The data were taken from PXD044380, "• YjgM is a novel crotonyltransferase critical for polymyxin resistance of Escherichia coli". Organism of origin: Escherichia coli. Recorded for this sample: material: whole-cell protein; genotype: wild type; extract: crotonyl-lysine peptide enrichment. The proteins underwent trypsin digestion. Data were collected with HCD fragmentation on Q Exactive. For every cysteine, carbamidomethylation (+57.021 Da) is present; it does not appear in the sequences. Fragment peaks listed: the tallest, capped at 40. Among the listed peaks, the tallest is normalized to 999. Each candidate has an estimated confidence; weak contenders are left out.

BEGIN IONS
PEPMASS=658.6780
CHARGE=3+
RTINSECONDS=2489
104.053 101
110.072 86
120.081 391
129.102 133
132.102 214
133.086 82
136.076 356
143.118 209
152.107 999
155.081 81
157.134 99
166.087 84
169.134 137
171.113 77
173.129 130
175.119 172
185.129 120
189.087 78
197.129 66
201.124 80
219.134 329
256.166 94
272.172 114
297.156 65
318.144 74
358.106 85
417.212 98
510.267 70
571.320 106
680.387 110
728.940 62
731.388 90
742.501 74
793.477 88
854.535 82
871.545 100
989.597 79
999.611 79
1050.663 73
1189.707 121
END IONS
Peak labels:
- 132.10: y1 +L
- 219.13: y2 +S
- 201.12: y2-H2O
- 417.21: b4-H2O
- 120.08: imm. F
Call: VSFTIESGAK[+68.0262]GPAAGNVTSL
How sure: 60%
Other possibilities: another sequence or form (40%)